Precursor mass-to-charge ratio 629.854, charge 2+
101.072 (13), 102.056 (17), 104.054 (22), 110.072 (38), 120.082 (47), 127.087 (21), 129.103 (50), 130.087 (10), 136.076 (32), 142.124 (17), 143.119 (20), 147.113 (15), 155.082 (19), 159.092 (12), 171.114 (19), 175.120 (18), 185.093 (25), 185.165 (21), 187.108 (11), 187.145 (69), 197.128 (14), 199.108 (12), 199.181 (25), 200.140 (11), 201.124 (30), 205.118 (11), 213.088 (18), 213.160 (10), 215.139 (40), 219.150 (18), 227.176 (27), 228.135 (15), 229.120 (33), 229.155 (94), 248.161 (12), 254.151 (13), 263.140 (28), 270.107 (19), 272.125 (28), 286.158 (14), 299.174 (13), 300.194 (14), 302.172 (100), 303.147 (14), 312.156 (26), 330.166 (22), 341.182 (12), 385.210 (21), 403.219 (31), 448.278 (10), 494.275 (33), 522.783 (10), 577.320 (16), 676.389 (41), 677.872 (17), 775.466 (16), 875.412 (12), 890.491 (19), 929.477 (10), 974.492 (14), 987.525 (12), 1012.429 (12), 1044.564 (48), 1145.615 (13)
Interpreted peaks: y1 +K = 147.113 | y2 +T = 248.161 | y4 +TV = 448.278 | y5 +E = 577.320 | y6 +V = 676.389 | y7 +V = 775.466 | y8 +D = 890.491 | y9 +P = 987.525 | y9 2+ = 494.275 | y10 +G = 1044.564 | y10 2+ = 522.783 | y11 +T = 1145.615 | b2 +IT = 215.139 | y1-H2O = 129.103 | y1-NH3 = 130.087 | b2-H2O = 197.128 | b3-H2O = 254.151 | a2 = 187.145 | int GPD = 270.107 | int TVT = 302.172 | int PDV = 312.156 | int VET = 330.166 | Imm-E = 102.056
Peptide call: ITGPDVVETVTK, 99%
PTMs: none | Chemical formula: C55H95N13O20 | Calculated monoisotopic mass: 1257.6816 Da | Bonds covered: 10 of 11 | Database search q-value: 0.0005 | Organism: Nematostella vectensis | Observed mass: 1257.693 Da | Peptide ends: one end was not made by the enzyme

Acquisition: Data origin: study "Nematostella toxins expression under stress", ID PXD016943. Organism of origin: Nematostella vectensis. Three female polyps per tube frozen in liquid nitrogen, lysed in 8 M urea/400 mM ammonium bicarbonate, centrifuged, BCA assay; 10 µg protein analysed by LC-MS/MS on Q Exactive Plus, label-free quantification, technical triplicates. Sample conditions: material: whole polyps (3 females pooled); strain: North Carolina population; treatment: control (20 °C, normal conditions). Peptides were generated by digestion with trypsin. Tandem mass spectra were obtained by HCD.